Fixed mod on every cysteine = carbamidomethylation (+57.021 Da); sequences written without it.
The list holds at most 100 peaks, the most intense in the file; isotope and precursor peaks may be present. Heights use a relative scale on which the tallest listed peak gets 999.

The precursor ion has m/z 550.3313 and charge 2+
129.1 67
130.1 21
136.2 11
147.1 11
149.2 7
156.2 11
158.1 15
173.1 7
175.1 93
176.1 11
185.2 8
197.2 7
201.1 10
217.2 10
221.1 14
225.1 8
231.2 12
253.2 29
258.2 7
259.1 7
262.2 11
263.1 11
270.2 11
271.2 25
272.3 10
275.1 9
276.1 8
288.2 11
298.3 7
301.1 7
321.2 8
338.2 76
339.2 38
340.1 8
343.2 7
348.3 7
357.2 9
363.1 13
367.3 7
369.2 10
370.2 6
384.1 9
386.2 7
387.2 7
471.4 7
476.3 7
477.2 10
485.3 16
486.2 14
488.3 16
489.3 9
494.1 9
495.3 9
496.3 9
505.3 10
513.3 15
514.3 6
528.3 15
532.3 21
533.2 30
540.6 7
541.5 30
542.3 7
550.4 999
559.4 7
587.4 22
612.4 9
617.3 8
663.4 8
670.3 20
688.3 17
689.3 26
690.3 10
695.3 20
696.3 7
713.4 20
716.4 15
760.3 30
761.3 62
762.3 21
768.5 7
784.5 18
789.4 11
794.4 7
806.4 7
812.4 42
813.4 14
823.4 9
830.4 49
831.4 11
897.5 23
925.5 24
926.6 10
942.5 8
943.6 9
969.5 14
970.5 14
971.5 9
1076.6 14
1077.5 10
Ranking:
#1 LRNEVTVLR (confidence 99%)
Modifications: none
Monoisotopic mass: 1098.6509 Da
Mass error: -2.6 ppm
Intensity explained: 19%
Measured neutral mass: 1098.648 Da
Residues the ladder does not order: L1-R2
Peak labels:
ion	m/z
y1	175.1
y2	288.2
y3	387.2
y4	488.3
y5	587.4
y6	716.4
y7	830.4
b2	270.2
b3	384.1
b4	513.3
b5	612.4
b6	713.4
b7	812.4
b8	925.5
y4-NH3	471.4
y8-NH3	969.5
b2-NH3	253.2
b4-H2O	495.3
b6-H2O	695.3
b7-H2O	794.4
p-H2O++	541.5
b4 13C	514.3
b6-H2O 13C	696.3
y7 13C	831.4
b8 13C	926.6

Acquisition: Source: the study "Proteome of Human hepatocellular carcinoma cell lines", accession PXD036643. Organism(s): Homo sapiens. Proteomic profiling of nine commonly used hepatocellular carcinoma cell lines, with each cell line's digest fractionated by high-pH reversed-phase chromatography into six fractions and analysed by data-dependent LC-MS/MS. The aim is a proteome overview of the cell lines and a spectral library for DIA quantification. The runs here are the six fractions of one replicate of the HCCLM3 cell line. Recorded for this sample: run type: fraction series; strain: HCCLM3; material: cultured cells; health: hepatocellular carcinoma; medium: DMEM with 10% fetal bovine serum; extract: whole-cell lysate tryptic peptides, high-pH reversed-phase fractionated; fraction: 4. The digest was prepared with trypsin. How were the spectra acquired? On Q Exactive HF, using HCD. The fragment scans are low resolution (about ±0.5 m/z).